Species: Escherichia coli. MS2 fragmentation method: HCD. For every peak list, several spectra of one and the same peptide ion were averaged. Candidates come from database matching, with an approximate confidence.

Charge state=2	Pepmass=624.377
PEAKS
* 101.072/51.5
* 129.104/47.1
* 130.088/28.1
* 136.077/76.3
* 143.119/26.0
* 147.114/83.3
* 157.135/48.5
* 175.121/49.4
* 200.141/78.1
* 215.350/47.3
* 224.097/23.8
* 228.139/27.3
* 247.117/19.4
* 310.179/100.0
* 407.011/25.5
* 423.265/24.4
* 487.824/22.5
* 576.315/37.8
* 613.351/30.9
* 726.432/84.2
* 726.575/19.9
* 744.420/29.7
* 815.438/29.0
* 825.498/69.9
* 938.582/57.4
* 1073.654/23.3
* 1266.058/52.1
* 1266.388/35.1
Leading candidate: RSANIALVLYK (confidence 0.99)
PTMs: none
Theoretical neutral mass: 1246.7398 Da
Protein's organism: Escherichia coli
Residues whose order the peaks leave open: R1-A6
Ion assignments: 129.104 y1-H2O+; 130.088 y1-NH3+; 136.077 Y immonium; 147.114 y1+; 200.141 internal NI-CO; 228.139 internal NI; 310.179 y2+; 423.265 y3+; 613.351 b6+; 726.432 b7+; 825.498 b8+; 938.582 b9+; 1073.654 y10-H2O+